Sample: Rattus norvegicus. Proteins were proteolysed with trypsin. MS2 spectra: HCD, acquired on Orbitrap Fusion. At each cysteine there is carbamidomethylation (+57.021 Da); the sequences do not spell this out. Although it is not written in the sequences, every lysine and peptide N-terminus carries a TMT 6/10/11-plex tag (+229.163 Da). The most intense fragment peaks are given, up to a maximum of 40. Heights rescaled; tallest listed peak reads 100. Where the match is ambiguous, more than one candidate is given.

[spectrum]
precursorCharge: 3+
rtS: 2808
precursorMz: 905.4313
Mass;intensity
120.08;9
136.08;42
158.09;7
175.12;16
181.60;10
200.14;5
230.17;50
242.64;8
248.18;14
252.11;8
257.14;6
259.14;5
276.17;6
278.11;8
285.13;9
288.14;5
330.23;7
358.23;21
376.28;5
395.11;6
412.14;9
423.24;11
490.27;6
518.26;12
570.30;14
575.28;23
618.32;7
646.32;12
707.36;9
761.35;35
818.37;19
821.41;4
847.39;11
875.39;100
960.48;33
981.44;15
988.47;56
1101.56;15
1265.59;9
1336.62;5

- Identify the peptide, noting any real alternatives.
  #1 QCGADGGLLYNAGNICNHFFTR (0.99)

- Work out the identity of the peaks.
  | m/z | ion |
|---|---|
| 875.39 | b7 |
| 988.47 | b8 |
| 230.17 | tag ion |
| 136.08 | imm. Y |
| 761.35 | b5 |
| 960.48 | a8 |
| 575.28 | b3 |
| 358.23 | b1 |
| 818.37 | b6 |
| 175.12 | y1 |
| 981.44 | y7 |
| 1101.56 | b9 |
| 570.30 | y4 |
| 646.32 | b4 |
| 518.26 | b2 |
| 847.39 | a7 |
| 423.24 | y3 |
| 1265.59 | y10 |
| 412.14 | CNH internal |
| 285.13 | HF internal |
| 707.36 | y5 |
| 120.08 | imm. F |
| 278.11 | YN internal |
| 252.11 | NH internal |
| 618.32 | a4 |
| 158.09 | y1-NH3 |
| 330.23 | a1 |
| 276.17 | y2 |
| 490.27 | a2 |
| 257.14 | HF-CO internal |
| 259.14 | y2-NH3 |
| 1336.62 | y11 |
| 821.41 | y6 |

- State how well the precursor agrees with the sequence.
  Theoretical m/z = 905.4304, thus error = +1.0 ppm.

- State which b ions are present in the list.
  b1, b2, b3, b4, b5, b6, b7, b8 and b9.